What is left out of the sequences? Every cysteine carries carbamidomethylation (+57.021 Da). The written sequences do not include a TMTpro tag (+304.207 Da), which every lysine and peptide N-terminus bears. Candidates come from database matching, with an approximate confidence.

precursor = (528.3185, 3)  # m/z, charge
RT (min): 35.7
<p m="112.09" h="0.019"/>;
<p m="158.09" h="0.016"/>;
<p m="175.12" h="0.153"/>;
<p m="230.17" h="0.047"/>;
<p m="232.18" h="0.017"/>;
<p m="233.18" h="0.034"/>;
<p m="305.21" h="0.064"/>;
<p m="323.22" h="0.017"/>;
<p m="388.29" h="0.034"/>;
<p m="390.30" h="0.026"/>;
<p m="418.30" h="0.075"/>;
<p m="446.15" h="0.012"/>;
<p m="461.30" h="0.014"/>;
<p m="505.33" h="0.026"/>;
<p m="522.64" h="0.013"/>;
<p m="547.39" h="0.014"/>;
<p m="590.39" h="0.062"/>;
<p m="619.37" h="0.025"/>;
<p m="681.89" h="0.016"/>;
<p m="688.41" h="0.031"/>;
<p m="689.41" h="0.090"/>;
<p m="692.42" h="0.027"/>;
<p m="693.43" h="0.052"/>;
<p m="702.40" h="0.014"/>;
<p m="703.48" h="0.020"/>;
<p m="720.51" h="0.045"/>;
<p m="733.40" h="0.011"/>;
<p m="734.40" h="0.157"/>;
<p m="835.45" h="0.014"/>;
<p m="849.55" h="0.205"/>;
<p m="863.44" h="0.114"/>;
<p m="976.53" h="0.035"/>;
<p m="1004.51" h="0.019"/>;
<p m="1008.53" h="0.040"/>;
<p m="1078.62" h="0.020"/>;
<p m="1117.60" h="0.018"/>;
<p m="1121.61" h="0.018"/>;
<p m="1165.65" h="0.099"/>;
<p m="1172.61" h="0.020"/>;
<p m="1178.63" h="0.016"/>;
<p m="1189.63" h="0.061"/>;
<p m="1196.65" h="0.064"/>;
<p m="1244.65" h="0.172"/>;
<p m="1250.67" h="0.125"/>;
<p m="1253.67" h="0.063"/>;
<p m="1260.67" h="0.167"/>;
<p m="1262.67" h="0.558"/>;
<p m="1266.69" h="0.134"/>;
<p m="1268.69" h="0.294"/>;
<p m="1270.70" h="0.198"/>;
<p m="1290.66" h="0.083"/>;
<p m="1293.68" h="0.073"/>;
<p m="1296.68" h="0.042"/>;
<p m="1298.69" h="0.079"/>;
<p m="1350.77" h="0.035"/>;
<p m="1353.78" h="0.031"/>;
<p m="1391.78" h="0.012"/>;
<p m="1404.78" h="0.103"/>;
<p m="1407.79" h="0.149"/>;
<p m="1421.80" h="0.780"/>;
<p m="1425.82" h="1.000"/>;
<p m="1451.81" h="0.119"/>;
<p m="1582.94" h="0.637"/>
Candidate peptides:
1. LSNDEIKR - 0.99
Modifications: only the fixed ones
Calculated mass: 1581.9336 Da
Bonds covered: 7 of 7
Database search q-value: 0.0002
Source protein: Disheveled-associated activator of morphogenesis 1 (Daam1, A0A8I6GM04)
Protein positions: 705-712
Precursor neutral mass: 1581.934 Da
Residues whose order the peaks leave open: none
Ions assigned:
<p m="112.09" h="0.019"/> imm. R-NH3;
<p m="158.09" h="0.016"/> y1-NH3;
<p m="175.12" h="0.153"/> y1;
<p m="230.17" h="0.047"/> none;
<p m="232.18" h="0.017"/> none;
<p m="233.18" h="0.034"/> none;
<p m="305.21" h="0.064"/> tag ion;
<p m="323.22" h="0.017"/> none;
<p m="388.29" h="0.034"/> none;
<p m="390.30" h="0.026"/> a1;
<p m="418.30" h="0.075"/> b1;
<p m="446.15" h="0.012"/> none;
<p m="461.30" h="0.014"/> none;
<p m="505.33" h="0.026"/> b2;
<p m="522.64" h="0.013"/> p-NH3(3+);
<p m="547.39" h="0.014"/> none;
<p m="590.39" h="0.062"/> y2-NH3;
<p m="619.37" h="0.025"/> b3;
<p m="681.89" h="0.016"/> none;
<p m="688.41" h="0.031"/> none;
<p m="689.41" h="0.090"/> none;
<p m="692.42" h="0.027"/> none;
<p m="693.43" h="0.052"/> none;
<p m="702.40" h="0.014"/> none;
<p m="703.48" h="0.020"/> y3-NH3;
<p m="720.51" h="0.045"/> y3;
<p m="733.40" h="0.011"/> none;
<p m="734.40" h="0.157"/> b4;
<p m="835.45" h="0.014"/> a5;
<p m="849.55" h="0.205"/> y4;
<p m="863.44" h="0.114"/> b5;
<p m="976.53" h="0.035"/> b6;
<p m="1004.51" h="0.019"/> none;
<p m="1008.53" h="0.040"/> none;
<p m="1078.62" h="0.020"/> y6;
<p m="1117.60" h="0.018"/> none;
<p m="1121.61" h="0.018"/> none;
<p m="1165.65" h="0.099"/> y7;
<p m="1172.61" h="0.020"/> none;
<p m="1178.63" h="0.016"/> none;
<p m="1189.63" h="0.061"/> none;
<p m="1196.65" h="0.064"/> none;
<p m="1244.65" h="0.172"/> none;
<p m="1250.67" h="0.125"/> none;
<p m="1253.67" h="0.063"/> none;
<p m="1260.67" h="0.167"/> none;
<p m="1262.67" h="0.558"/> none;
<p m="1266.69" h="0.134"/> none;
<p m="1268.69" h="0.294"/> none;
<p m="1270.70" h="0.198"/> none;
<p m="1290.66" h="0.083"/> none;
<p m="1293.68" h="0.073"/> none;
<p m="1296.68" h="0.042"/> none;
<p m="1298.69" h="0.079"/> none;
<p m="1350.77" h="0.035"/> none;
<p m="1353.78" h="0.031"/> none;
<p m="1391.78" h="0.012"/> none;
<p m="1404.78" h="0.103"/> none;
<p m="1407.79" h="0.149"/> none;
<p m="1421.80" h="0.780"/> none;
<p m="1425.82" h="1.000"/> none;
<p m="1451.81" h="0.119"/> none;
<p m="1582.94" h="0.637"/> p

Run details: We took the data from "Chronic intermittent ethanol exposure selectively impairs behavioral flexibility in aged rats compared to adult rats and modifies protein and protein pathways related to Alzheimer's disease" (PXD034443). Origin (species): Rattus norvegicus. Experimental condition: material: hippocampus; time: aged (70 weeks old at start); tmt mix: ethanol gavage and water gavage rats; fraction: 4. The proteins underwent trypsin digestion. The mass spectrometer was Q Exactive HF.